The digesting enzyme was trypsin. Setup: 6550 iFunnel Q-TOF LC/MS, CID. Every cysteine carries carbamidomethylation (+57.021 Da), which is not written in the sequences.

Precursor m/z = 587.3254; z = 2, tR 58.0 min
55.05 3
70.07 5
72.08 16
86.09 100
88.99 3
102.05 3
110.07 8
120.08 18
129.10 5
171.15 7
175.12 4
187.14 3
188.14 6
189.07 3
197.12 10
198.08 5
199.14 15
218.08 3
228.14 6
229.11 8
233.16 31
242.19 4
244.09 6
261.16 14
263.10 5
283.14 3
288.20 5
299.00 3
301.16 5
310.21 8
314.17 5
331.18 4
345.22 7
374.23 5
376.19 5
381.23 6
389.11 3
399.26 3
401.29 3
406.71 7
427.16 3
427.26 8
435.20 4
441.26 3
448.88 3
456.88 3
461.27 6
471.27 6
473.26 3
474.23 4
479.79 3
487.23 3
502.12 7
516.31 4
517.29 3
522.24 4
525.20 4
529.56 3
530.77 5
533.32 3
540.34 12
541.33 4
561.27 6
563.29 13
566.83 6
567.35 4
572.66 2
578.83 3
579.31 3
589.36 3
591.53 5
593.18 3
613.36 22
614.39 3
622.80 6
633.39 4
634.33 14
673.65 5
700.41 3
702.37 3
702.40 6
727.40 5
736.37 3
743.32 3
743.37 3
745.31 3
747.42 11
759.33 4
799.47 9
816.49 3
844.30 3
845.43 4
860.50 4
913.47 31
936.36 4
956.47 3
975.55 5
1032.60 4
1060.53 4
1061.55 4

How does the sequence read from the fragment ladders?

Given a precursor m/z of 587.3254 and a charge of 2+, the neutral mass equals 1172.636 Da.

Beginning at water plus a proton (19.018), read the y ions from the C-terminus:
y1 175.12: +156.10 = R
y2 288.20: +113.08 = L/I
y3 401.29: +113.09 = L/I
y4 516.31: +115.02 = D
y5 613.36: +97.05 = P
y6 727.40: +114.04 = N
y 913.47: +186.07 = a gap that could be W, or A + D, or E + G
y 1060.53: +147.06 = F
From the final y ion to the full peptide (MH+): 113.11 = L/I

b series | from N-terminus | start H+ (1.007):
b2 261.16: +260.15 = a gap that could be F + L/I
b3 376.19: +115.03 = D
b5 561.27: +185.08 = a gap that could be A + N, or G + Q

Joining the ladders at b 376.19 and y 727.40: 71.06 = A

Matched to IFDANPDILR, 1172.619 Da calc. The mass differences alone cannot distinguish L from I.

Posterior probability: 90%
What each peak is: y1 at 175.12 | y2 at 288.20 | y3 at 401.29 | y4 at 516.31 | y5 at 613.36 | y6 at 727.40 | y8 at 913.47 | y9 at 1060.53 | y9²⁺ at 530.77 | b2 at 261.16 | b3 at 376.19 | b5 at 561.27 | a2 at 233.16 | immonium P at 70.07 | immonium L/I at 86.09 | immonium F at 120.08
Likely co-fragmented peptide: VVDLLAPYQR, 2+, precursor 587.34. Ions: b2 at 199.14 | b3 at 314.17 | b4 at 427.26 | y4 at 563.29 | y7 at 860.50